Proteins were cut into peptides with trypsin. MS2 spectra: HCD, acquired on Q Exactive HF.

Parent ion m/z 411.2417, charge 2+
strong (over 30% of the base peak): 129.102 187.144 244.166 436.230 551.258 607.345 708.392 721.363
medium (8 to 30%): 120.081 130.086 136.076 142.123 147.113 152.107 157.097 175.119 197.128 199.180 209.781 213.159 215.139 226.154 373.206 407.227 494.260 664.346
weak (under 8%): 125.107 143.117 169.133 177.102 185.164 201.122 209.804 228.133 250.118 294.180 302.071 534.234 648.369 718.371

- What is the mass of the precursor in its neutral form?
  Evaluating 2 × (m/z − 1.00728) gives 820.469 Da.

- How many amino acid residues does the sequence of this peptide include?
  7 amino acid residues.

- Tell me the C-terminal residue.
  K, lysine.

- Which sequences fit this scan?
  LTISYPK 99%

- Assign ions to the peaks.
  147.11 → y(1)
244.17 → y(2)
407.23 → y(3)
494.26 → y(4)
607.35 → y(5)
708.39 → y(6)
215.14 → b(2)
129.10 → y(1)-H2O
130.09 → y(1)-NH3
226.15 → y(2)-H2O
197.13 → b(2)-H2O
187.14 → a(2)
201.12 → internal IS
136.08 → imm(Y)

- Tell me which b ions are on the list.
  b2.